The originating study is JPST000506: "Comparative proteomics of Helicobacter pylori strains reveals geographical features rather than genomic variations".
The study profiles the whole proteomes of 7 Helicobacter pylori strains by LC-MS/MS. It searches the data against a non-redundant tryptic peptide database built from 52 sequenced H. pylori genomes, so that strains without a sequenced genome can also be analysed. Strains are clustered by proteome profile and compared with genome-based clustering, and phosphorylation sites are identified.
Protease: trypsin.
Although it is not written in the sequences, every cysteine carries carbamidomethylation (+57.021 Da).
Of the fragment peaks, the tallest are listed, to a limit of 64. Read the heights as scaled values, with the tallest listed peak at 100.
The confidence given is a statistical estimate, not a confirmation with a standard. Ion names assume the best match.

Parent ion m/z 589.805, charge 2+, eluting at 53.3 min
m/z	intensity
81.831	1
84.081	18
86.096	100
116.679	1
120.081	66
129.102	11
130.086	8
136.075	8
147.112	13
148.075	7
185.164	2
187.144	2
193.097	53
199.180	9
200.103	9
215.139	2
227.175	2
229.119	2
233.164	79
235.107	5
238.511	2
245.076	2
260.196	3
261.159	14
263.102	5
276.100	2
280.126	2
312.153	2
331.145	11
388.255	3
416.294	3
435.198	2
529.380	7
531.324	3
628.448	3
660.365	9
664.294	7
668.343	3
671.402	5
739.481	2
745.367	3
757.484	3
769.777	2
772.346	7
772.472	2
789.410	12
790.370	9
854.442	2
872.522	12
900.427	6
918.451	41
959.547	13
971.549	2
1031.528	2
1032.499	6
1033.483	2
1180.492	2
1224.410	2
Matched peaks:
84.081: immonium K-17
86.096: immonium L/I
120.081: immonium F
129.102: y1-18
130.086: y1-17
147.112: y1
229.119: internal ID
233.164: a2
261.159: b2
531.324: y4
660.365: y5
789.410: y6
918.451: y7
1031.528: y8
1032.499: b8
Leading candidate: FIEEERIDK, probability 0.99
Modified residues: none
Molecular formula: C52H83N13O18
Theoretical neutral mass: 1177.5979 Da
Matched intensity: 62%
Bonds covered: 6 of 8
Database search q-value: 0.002